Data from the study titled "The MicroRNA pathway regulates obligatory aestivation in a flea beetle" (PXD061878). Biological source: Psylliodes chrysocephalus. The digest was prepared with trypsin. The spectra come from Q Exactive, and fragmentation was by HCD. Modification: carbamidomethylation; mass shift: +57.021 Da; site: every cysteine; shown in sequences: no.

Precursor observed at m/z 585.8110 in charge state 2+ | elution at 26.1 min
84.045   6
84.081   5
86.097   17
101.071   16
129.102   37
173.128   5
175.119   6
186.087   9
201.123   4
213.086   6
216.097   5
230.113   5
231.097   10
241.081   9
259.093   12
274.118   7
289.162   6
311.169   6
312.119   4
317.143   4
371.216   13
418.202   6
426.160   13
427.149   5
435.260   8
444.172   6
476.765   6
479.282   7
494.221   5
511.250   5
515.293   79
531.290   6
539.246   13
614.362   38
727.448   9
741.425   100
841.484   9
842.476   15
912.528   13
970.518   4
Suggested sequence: EEANIVPVGSR
Confidence: 99%
Elemental formula: C49H83N15O18
Cleavages seen: 6 of 10
Precursor neutral mass: 1169.607 Da
Order taken from the database: P7-S10
Fragment annotation: 175.12 (y1+), 515.29 (y5+), 614.36 (y6+), 727.45 (y7+), 841.48 (y8+), 912.53 (y9+), 259.09 (b2+), 444.17 (b4+), 241.08 (b2-H2O+), 312.12 (b3-H2O+), 426.16 (b4-H2O+), 427.15 (b4-NH3+), 539.25 (b5-H2O+), 231.10 (a2+), 186.09 (internal AN), 84.05 (imm E-H2O), 86.10 (imm L/I)
Probable co-eluting peptide: LSQTPLIENR [z=2] - 201.12 (b2+), 289.16 (y2+), 418.20 (y3+), 531.29 (y4+), 741.43 (y6+), 842.48 (y7+)